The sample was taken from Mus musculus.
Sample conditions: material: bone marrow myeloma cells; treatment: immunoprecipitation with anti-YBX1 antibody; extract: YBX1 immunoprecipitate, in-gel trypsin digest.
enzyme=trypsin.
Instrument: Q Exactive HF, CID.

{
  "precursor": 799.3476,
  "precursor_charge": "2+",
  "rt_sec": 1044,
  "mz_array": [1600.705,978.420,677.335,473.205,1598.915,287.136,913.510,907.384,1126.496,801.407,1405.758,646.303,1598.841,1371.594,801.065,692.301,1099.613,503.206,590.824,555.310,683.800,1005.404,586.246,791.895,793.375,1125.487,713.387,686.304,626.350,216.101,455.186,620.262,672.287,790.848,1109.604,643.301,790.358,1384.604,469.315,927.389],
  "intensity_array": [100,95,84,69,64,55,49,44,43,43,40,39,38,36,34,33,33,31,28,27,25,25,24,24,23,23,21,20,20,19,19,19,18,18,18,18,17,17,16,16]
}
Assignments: {"y6": 677.335, "y8 +DD": 907.384, "y9 +A": 978.420, "y10 +F": 1125.487, "b2 +[Carbamidomethyl]-SA": 216.101, "b3 +A": 287.136, "b5 +GE": 473.205, "b6 +F": 620.262, "b5-H2O": 455.186}
First choice: [Carbamidomethyl]-SAAGEFADDPC[Carbamidomethyl]SSVK
Posterior probability: 35%
Neutral mass: 1596.681 Da